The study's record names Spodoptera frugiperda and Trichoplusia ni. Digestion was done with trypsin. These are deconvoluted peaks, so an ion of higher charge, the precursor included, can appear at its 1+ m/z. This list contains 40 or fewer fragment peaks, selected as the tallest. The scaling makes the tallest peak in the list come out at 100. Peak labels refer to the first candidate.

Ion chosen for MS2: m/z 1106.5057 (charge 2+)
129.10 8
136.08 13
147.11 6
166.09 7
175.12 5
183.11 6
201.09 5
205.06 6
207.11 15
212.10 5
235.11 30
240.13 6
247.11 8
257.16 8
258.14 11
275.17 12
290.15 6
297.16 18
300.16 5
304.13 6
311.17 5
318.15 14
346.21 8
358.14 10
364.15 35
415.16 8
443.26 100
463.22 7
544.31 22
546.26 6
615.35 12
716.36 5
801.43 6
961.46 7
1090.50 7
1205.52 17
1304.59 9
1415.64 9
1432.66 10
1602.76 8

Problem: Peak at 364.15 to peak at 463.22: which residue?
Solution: The interval measures 99.07 and matches valine (V), residue mass 99.07.

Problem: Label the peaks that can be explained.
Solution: {"147.11": "y1 +K", "275.17": "y2 +Q", "346.21": "y3 +A", "443.26": "y4 +P", "544.31": "y5 +T", "615.35": "y6 +A", "801.43": "y7 +W", "961.46": "y8 +C[Carbamidomethyl]", "1090.50": "y9 +E", "1205.52": "y10 +D", "1304.59": "y11 +V", "1432.66": "y12 +Q", "1602.76": "y14 +GI", "235.11": "b2 +YA", "364.15": "b3 +E", "463.22": "b4 +V", "129.10": "y1-H2O", "257.16": "y2-H2O", "258.14": "y2-NH3", "1415.64": "y12-NH3", "546.26": "b5-CH4SO", "716.36": "b7-CH4SO", "207.11": "a2", "201.09": "int AE", "205.06": "int M[Oxidation]G", "247.11": "int VM[Oxidation]", "297.16": "int PAQ", "300.16": "int AEV", "304.13": "int VM[Oxidation]G", "318.15": "int M[Oxidation]GI", "136.08": "Imm-Y"}

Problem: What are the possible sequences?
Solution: YAEVM[Oxidation]GIQVDEC[Carbamidomethyl]WATPAQK, 99%

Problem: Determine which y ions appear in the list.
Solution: y1, y2, y3, y4, y5, y6, y7, y8, y9, y10, y11, y12 and y14.